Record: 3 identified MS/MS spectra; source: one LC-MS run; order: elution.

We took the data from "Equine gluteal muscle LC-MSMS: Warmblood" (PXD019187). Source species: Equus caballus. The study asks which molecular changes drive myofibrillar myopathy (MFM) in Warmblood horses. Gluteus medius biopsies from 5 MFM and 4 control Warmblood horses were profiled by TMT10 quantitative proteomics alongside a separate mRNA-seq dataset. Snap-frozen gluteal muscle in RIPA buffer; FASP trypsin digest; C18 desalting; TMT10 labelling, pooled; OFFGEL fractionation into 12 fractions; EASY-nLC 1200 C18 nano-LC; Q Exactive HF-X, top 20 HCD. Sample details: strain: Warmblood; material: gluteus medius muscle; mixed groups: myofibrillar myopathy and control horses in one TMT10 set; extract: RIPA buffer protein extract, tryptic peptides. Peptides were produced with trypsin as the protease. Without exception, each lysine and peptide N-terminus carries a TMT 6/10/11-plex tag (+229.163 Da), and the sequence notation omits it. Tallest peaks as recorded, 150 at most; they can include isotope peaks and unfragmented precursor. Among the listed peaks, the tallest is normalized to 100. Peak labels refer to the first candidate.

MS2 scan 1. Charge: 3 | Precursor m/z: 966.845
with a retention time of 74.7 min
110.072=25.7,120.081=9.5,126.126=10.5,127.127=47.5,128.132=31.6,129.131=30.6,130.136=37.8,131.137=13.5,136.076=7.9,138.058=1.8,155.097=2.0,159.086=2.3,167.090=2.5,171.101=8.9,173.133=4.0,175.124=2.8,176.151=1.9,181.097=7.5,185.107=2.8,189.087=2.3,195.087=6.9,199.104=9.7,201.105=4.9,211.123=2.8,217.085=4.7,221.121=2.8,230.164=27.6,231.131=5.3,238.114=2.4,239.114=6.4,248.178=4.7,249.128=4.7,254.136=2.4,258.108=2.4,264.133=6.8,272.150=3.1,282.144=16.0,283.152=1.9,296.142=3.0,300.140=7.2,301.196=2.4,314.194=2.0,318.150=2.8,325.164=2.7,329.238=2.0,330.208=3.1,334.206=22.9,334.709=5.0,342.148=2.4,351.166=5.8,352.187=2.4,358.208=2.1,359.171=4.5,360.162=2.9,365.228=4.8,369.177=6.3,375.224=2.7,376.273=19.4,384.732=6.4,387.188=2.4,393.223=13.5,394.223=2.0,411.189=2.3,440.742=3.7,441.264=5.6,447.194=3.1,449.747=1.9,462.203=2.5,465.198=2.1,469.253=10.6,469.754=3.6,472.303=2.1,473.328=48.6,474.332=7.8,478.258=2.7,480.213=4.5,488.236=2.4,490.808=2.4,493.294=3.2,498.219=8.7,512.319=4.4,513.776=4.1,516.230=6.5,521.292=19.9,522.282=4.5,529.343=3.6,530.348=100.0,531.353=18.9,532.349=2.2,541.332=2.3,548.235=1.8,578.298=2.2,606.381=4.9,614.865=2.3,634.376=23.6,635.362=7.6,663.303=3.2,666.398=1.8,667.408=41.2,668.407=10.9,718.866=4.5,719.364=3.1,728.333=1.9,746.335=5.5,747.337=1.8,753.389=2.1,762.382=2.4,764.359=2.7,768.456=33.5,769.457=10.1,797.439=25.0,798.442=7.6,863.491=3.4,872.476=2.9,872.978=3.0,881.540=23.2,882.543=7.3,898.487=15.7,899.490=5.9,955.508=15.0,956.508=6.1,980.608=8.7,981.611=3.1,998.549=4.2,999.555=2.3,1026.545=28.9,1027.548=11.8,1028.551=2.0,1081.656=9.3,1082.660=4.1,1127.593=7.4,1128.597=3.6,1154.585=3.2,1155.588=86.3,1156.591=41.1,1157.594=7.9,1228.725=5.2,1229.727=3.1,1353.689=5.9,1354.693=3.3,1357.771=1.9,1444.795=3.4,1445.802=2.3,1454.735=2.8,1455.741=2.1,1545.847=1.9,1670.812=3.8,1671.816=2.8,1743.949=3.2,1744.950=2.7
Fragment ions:
- y1+ +K, 376.273
- y2+ +P, 473.328
- y3+ +G, 530.348
- y4+ +H, 667.408
- y4++, 334.206
- y5+ +T, 768.456
- y5++, 384.732
- y6+ +L, 881.540
- y7+ +V, 980.608
- y7++, 490.808
- y8+ +T, 1081.656
- y8++, 541.332
- y9+ +F, 1228.725
- y9++, 614.865
- y10+ +E, 1357.771
- y11+ +S, 1444.795
- y12+ +T, 1545.847
- y14+ +PT, 1743.949
- y14++, 872.476
- b2+ +YQ, 521.292
- b3+ +L, 634.376
- b4+ +Y, 797.439
- b5+ +T, 898.487
- b6+ +G, 955.508
- b7+ +A, 1026.545
- b8+ +E, 1155.588
- b10+ +PT, 1353.689
- b11+ +T, 1454.735
- b13+ +SE, 1670.812
- a2+, 493.294
- a3+, 606.381
- a7+, 998.549
- a8+, 1127.593
- internal TS, 189.087
- internal HG, 195.087
- internal TH, 239.114
- internal GAE, 258.108
- internal PTTS, 387.188
- internal TSEF, 465.198
- internal PTTSE, 516.230
- immonium H, 110.072
- immonium F, 120.081
- immonium Y, 136.076
- tag reporter, 126.126
- tag reporter, 127.127
- tag reporter, 128.132
- tag reporter, 129.131
- tag reporter, 130.136
- tag reporter, 131.137
- y4++ M+1, 334.709
- y2+ M+1, 474.332
- y3+ M+1, 531.353
- y4+ M+1, 668.407
- y5+ M+1, 769.457
- b4+ M+1, 798.442
- y14++ M+1, 872.978
- y6+ M+1, 882.543
- b5+ M+1, 899.490
- b6+ M+1, 956.508
- y7+ M+1, 981.611
- a7+ M+1, 999.555
- b7+ M+1, 1027.548
- b7+ M+2, 1028.551
- y8+ M+1, 1082.660
- a8+ M+1, 1128.597
- b8+ M+1, 1156.591
- b8+ M+2, 1157.594
- y9+ M+1, 1229.727
- b10+ M+1, 1354.693
- y11+ M+1, 1445.802
- b11+ M+1, 1455.741
- b13+ M+1, 1671.816
- y14+ M+1, 1744.950
Candidate sequences:
- YQLYTGAEPTTSEFTVLTHGPK (prob. 0.99)
Matched intensity: 75%

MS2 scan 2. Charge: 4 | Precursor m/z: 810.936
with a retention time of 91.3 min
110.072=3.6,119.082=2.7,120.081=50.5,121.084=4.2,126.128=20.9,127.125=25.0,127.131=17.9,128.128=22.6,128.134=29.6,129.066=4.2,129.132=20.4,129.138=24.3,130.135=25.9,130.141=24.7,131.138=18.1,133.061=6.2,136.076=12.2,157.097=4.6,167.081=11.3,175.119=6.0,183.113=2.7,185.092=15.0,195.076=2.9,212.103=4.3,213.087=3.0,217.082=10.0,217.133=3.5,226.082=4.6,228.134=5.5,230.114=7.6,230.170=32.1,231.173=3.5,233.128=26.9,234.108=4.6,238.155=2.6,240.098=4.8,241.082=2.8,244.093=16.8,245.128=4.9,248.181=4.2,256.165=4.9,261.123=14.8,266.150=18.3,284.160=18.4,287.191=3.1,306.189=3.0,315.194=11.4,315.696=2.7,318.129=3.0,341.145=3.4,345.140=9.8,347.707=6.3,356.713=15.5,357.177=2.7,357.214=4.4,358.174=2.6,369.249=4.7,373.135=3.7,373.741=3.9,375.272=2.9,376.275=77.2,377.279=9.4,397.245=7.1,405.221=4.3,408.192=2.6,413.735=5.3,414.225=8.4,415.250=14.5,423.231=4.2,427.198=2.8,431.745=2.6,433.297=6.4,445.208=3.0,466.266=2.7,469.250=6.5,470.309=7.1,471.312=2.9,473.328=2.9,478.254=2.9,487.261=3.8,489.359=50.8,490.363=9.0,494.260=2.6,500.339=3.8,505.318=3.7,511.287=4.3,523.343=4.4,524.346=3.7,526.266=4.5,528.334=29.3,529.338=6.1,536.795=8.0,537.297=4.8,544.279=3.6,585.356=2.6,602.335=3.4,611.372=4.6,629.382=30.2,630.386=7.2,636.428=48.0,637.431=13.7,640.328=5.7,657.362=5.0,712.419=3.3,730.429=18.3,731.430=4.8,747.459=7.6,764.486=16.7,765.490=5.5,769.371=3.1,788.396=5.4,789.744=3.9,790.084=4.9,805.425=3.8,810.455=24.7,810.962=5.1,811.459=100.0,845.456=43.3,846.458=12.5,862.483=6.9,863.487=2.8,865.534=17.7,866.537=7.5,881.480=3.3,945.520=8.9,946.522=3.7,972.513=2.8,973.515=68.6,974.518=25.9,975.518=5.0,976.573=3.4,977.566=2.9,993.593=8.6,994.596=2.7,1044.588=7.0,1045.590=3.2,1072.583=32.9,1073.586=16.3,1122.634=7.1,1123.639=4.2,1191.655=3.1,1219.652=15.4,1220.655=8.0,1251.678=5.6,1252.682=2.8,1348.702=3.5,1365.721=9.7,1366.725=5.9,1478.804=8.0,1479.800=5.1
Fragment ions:
- y1+ +K, 376.275
- y2+ +L, 489.359
- y3+ +F, 636.428
- y4+ +Q, 764.486
- y5+ +T, 865.534
- y6+ +Q, 993.593
- y7+ +E, 1122.634
- y8+ +E, 1251.678
- y9+ +N, 1365.721
- y10+ +L, 1478.804
- y13++ +PSV, 881.480
- b1+ +G, 287.191
- b2+ +Q, 415.250
- b3+ +L, 528.334
- b4+ +T, 629.382
- b5+ +T, 730.429
- b6+ +D, 845.456
- b7+ +Q, 973.515
- b8+ +V, 1072.583
- b9+ +F, 1219.652
- y4-NH3+, 747.459
- y6-NH3+, 976.573
- y9-NH3+, 1348.702
- b4-H2O+, 611.372
- b5-H2O+, 712.419
- a3+, 500.339
- a7+, 945.520
- a8+, 1044.588
- a9+, 1191.655
- internal PS-CO, 157.097
- internal PS-H2O, 167.081
- internal PS, 185.092
- internal QT-H2O, 212.103
- internal TD, 217.082
- internal FP-CO, 217.133
- internal QV, 228.134
- internal QT, 230.114
- internal PY-CO, 233.128
- internal DQ, 244.093
- internal FP, 245.128
- internal PY, 261.123
- internal PSV-H2O, 266.150
- internal PSV, 284.160
- internal TTD, 318.129
- internal TDQ, 345.140
- internal LNE, 357.177
- internal PYP, 358.174
- internal NEE, 373.135
- internal PSVL, 397.245
- internal FPY, 408.192
- internal PYPS, 445.208
- internal PSVLN, 511.287
- internal PYPSV, 544.279
- internal PSVLNE, 640.328
- internal PYPSVL, 657.362
- immonium F, 120.081
- immonium Y, 136.076
- cleaved tag, 230.170
- tag reporter, 126.128
- tag reporter, 127.125
- tag reporter, 127.131
- tag reporter, 128.128
- tag reporter, 128.134
- tag reporter, 129.132
- tag reporter, 129.138
- tag reporter, 130.135
- tag reporter, 130.141
- tag reporter, 131.138
- immonium F M+1, 121.084
- cleaved tag M+1, 231.173
- y1+ M+1, 377.279
- y2+ M+1, 490.363
- b3+ M+1, 529.338
- b4+ M+1, 630.386
- y3+ M+1, 637.431
- b5+ M+1, 731.430
- y4+ M+1, 765.490
- b6+ M+1, 846.458
- y5+ M+1, 866.537
- a7+ M+1, 946.522
- b7+ M+1, 974.518
- b7+ M+2, 975.518
- y6+ M+1, 994.596
- a8+ M+1, 1045.590
- b8+ M+1, 1073.586
- y7+ M+1, 1123.639
- b9+ M+1, 1220.655
- y8+ M+1, 1252.682
- y9+ M+1, 1366.725
- y10+ M+1, 1479.800
Candidate sequences:
- GQLTTDQVFPYPSVLNEEQTQFLK (prob. 0.99)
Matched intensity: 77%

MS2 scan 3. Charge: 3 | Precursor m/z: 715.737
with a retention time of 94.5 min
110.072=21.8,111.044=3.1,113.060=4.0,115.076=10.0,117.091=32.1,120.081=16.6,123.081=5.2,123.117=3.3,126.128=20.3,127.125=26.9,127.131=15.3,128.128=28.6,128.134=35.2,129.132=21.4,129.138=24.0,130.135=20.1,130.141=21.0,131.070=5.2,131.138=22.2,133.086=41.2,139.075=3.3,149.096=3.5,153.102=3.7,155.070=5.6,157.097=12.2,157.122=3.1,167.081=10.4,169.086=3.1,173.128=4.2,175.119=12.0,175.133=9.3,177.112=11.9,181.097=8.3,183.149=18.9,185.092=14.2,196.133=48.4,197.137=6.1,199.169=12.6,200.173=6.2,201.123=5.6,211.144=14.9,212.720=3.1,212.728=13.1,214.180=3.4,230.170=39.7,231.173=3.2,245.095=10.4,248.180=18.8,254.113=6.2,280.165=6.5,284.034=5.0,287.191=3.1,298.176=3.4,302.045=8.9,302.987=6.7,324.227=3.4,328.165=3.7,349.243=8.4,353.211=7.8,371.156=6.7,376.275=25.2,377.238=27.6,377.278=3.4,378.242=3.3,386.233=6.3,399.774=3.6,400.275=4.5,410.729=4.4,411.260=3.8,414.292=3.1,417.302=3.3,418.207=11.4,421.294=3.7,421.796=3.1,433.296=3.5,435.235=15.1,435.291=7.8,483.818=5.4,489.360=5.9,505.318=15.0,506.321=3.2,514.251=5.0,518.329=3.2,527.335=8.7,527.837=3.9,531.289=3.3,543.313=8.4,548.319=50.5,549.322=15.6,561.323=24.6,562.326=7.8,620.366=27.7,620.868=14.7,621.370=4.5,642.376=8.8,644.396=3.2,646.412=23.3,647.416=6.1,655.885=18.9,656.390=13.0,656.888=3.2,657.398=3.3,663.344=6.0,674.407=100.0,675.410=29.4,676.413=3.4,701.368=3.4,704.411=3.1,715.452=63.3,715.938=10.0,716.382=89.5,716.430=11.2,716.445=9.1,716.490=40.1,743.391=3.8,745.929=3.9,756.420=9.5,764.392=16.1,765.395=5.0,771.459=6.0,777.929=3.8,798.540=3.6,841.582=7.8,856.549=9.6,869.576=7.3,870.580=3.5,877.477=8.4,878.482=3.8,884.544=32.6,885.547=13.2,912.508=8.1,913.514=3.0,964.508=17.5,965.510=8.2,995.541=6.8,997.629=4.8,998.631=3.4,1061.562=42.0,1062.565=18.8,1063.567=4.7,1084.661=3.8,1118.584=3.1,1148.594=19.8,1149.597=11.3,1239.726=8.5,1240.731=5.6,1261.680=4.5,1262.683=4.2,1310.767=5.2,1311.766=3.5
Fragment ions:
- y1+ +R, 175.119
- y3+ +PY, 435.235
- y4+ +L, 548.319
- y5+ +D, 663.344
- y6+ +T, 764.392
- y7+ +L, 877.477
- y8+ +S, 964.508
- y9+ +P, 1061.562
- y9++, 531.289
- y10+ +S, 1148.594
- y11+ +L, 1261.680
- b1+ +F, 377.238
- b3+ +PS, 561.323
- b4+ +L, 674.407
- b5+ +P, 771.459
- b6+ +L, 884.544
- b7+ +L, 997.629
- b8+ +S, 1084.661
- y3-NH3+, 418.207
- b3-H2O+, 543.313
- a1+, 349.243
- a4+, 646.412
- a6+, 856.549
- internal PSL-H2O, 280.165
- internal PSL, 298.176
- internal LPL, 324.227
- internal SLPL, 411.260
- internal PSLTD, 514.251
- immonium F, 120.081
- cleaved tag, 230.170
- tag reporter, 126.128
- tag reporter, 127.125
- tag reporter, 127.131
- tag reporter, 128.128
- tag reporter, 128.134
- tag reporter, 129.132
- tag reporter, 129.138
- tag reporter, 130.135
- tag reporter, 130.141
- tag reporter, 131.138
- cleaved tag M+1, 231.173
- b1+ M+1, 378.242
- y4+ M+1, 549.322
- b3+ M+1, 562.326
- a4+ M+1, 647.416
- b4+ M+1, 675.410
- b4+ M+2, 676.413
- y6+ M+1, 765.395
- y7+ M+1, 878.482
- b6+ M+1, 885.547
- y8+ M+1, 965.510
- b7+ M+1, 998.631
- y9+ M+1, 1062.565
- y9+ M+2, 1063.567
- y10+ M+1, 1149.597
- y11+ M+1, 1262.683
Candidate sequences:
- FPSLPLLSPSLTDLPYR (prob. 0.99)
Matched intensity: 49%